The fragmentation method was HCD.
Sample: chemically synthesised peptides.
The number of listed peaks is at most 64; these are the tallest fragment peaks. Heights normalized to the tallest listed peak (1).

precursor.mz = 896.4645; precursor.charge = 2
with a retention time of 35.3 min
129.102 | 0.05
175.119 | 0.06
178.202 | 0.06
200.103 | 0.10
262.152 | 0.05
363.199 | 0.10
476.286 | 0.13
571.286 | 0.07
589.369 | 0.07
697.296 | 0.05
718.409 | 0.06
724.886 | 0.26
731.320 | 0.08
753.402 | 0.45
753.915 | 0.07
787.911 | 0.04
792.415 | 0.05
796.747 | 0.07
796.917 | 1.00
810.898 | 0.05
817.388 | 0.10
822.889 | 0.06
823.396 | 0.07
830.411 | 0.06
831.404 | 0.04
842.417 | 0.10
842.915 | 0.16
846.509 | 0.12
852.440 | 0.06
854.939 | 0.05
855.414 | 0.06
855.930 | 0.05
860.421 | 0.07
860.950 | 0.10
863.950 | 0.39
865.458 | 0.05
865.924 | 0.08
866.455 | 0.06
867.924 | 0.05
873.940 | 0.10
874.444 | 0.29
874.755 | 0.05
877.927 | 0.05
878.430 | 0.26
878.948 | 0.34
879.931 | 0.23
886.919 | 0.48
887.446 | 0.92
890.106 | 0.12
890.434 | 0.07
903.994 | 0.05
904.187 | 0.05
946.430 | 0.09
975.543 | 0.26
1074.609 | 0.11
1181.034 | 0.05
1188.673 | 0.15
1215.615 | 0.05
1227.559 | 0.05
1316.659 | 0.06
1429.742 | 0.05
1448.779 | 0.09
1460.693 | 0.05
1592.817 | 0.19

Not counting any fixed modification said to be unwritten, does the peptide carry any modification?
No reportable modification.

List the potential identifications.
AQSGPYNVEKEILTSR
Estimated probability: 99%

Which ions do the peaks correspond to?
{"796.92": "y14^2+", "887.45": "precursor-H2O^2+", "753.40": "y13^2+", "975.54": "y8", "724.89": "y12^2+", "1592.82": "y14", "1188.67": "y10", "476.29": "y4", "846.51": "y7", "1074.61": "y9", "363.20": "y3", "200.10": "b2", "817.39": "b8", "860.95": "y15^2+", "1448.78": "y12", "946.43": "b9", "589.37": "y5", "175.12": "y1", "852.44": "y15-NH3^2+", "718.41": "y6", "1316.66": "b12", "262.15": "y2", "1429.74": "b13", "787.91": "y14-H2O^2+"}

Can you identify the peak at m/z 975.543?
The identity of the m/z 975.543 peak is y8: the last 8 residues (EKEILTSR), charge 1+.

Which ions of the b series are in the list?
b2, b8, b9, b12 and b13.